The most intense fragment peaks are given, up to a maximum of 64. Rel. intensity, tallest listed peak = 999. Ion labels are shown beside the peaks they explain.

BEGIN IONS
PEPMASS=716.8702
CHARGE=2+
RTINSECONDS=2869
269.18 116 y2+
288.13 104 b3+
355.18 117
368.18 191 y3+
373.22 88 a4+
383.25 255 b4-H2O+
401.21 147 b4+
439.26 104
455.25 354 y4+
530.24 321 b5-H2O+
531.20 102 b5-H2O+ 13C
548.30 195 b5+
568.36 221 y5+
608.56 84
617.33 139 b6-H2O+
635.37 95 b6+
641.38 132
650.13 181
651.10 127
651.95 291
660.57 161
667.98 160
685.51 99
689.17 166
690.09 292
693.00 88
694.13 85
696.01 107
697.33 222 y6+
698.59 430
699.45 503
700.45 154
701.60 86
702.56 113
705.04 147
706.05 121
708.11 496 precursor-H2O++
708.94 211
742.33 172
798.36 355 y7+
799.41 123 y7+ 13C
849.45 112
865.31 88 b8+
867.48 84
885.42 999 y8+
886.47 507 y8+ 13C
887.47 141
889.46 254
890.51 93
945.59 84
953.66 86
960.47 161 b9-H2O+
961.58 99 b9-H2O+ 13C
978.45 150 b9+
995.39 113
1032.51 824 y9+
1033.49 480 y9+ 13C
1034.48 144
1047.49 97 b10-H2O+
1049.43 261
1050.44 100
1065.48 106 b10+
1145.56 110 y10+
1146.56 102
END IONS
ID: ESALFSTELSVLH
Confidence: confident, 99%
Modifications: none
Formula: C64H101N15O22
Monoisotopic mass: 1431.7246 Da
Precursor error: +0.9 ppm
Share of listed intensity explained: 56%
Backbone bonds with an ion: 9 of 12
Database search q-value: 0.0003
Observed mass: 1431.726 Da
Peptide ends: one end was not made by the enzyme
Order taken from the database: E1-A3, L12-H13

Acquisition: Recorded for this sample: run type: standard; material: synthetic tryptic peptide pool. Recorded with CID fragmentation (instrument: Orbitrap Fusion ETD). Fragment m/z values are accurate only to about 0.5. These are synthetic peptides, not a digest.